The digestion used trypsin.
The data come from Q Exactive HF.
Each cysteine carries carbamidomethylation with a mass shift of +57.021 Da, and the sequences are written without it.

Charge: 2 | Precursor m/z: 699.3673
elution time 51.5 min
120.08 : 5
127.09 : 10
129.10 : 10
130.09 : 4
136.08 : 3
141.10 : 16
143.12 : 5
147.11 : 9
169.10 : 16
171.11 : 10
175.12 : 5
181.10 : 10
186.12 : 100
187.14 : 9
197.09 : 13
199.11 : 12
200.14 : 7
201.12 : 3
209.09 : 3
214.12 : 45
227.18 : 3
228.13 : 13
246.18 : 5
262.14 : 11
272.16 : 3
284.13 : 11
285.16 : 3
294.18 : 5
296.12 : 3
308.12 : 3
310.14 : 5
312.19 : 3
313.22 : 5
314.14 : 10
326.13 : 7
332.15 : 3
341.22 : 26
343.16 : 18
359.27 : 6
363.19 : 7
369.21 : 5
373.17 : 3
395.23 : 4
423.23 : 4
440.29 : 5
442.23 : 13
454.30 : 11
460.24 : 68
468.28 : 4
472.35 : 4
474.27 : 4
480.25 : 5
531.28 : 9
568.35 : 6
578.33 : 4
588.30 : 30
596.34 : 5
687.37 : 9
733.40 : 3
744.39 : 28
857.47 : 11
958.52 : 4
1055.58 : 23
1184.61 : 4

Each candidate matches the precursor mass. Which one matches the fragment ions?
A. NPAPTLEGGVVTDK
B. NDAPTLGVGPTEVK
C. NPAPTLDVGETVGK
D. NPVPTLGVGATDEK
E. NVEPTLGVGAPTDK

Best fit: E
Matched b and y ions by option: 3 for A, 2 for B, 1 for C, 1 for D and 14 for E.

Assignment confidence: 99%
Ion assignments:
- y1-H2O, 129.10
- y1-NH3, 130.09
- internal AP-CO, 141.10
- internal LG-CO, 143.12
- y1, 147.11
- internal AP, 169.10
- internal LG, 171.11
- internal PT-H2O, 181.10
- a2, 186.12
- b2-NH3, 197.09
- internal PT, 199.11
- b2, 214.12
- internal VGA, 228.13
- y2, 262.14
- internal TLG, 272.16
- internal GVGA, 285.16
- internal PTL-H2O, 294.18
- internal PTD-H2O, 296.12
- internal PTL, 312.19
- internal PTD, 314.14
- b3-NH3, 326.13
- b3, 343.16
- y3, 363.19
- internal PTLG, 369.21
- y4-H2O, 442.23
- y4, 460.24
- internal PTLGV, 468.28
- y5, 531.28
- y6, 588.30
- y7, 687.37
- y8, 744.39
- y9, 857.47
- y10, 958.52
- y11, 1055.58
- y12, 1184.61